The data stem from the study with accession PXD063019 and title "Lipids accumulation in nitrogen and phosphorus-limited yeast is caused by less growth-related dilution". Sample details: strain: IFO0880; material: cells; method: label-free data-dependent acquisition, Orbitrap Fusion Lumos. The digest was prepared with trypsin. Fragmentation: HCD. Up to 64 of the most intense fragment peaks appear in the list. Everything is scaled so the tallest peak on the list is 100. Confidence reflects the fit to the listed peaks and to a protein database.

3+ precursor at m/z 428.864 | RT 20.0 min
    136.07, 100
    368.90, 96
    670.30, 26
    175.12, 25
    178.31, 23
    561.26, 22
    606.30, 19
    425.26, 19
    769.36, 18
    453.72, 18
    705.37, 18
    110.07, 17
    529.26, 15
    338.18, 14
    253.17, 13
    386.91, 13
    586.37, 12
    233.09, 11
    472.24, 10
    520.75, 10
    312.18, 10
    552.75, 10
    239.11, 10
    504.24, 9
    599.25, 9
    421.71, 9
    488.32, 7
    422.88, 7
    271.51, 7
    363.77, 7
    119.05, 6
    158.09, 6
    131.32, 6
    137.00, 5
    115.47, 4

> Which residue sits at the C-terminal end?
Arginine (R).

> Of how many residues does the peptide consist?
A total of 10 residues.

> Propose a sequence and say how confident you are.
YNTHVANM[Oxidation]YR (prob. 99%)

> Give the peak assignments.
175.12 → y1
338.18 → y2
599.25 → y4
670.30 → y5
769.36 → y6
453.72 → y7++
504.24 → y8++
561.26 → y9++
158.09 → y1-NH3
606.30 → y5-CH4SO
705.37 → y6-CH4SO
529.26 → y9-CH4SO++
552.75 → y9-NH3++
239.11 → int. TH
110.07 → H immonium
136.07 → Y immonium

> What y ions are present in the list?
y1, y2, y4, y5, y6, y7, y8 and y9.

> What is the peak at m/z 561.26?
m/z 561.26 is assigned as y9++, that is, the last 9 residues (NTHVANMYR), charge 2+.